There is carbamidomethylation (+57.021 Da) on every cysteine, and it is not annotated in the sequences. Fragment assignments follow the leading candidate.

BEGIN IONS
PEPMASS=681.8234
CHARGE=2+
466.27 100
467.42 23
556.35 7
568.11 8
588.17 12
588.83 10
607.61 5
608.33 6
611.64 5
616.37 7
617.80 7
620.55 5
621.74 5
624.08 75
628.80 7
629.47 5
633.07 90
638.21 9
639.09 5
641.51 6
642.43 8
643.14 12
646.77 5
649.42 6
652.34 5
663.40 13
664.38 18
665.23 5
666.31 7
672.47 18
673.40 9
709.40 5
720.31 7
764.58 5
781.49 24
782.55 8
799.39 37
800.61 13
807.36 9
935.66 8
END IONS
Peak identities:
466.27	y4
720.31	y6 +SS[+79.9663]
807.36	y7 +S
935.66	y8 +K
556.35	b5
643.14	b6 +S
709.40	y7-H3PO4
799.39	b8-H3PO4
633.07	p-H3PO4^2
467.42	y4 iso1
Likeliest peptide: AVQEKSSS[+79.9663]PPPR
Estimated probability: 90%
Alternatives: AVQEKSS[+79.9663]SPPPR (prob. 10%)
Calculated mass: 1361.6340 Da
Precursor error: -1.3 ppm
Share of listed intensity explained: 48%
Protein match: Thyroid hormone receptor-associated protein 3 (Thrap3, Q569Z6)
Protein's organism: Mus musculus
Order not fixed by the main ion series: A1-E4, S7-S8, P9-R12

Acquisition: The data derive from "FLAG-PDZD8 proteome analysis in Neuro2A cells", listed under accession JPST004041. The sample was obtained from Mus musculus. Anti-FLAG immunopurification from whole cell extracts, SDS-PAGE with silver staining, shotgun LC-MS/MS on an LTQ Orbitrap. Experimental condition: strain: Neuro2A; material: cells; extract: anti-FLAG immunoprecipitate, SDS-PAGE. Protease used: trypsin. The peptides were measured on LTQ Orbitrap. The fragment scans are low resolution (about ±0.5 m/z).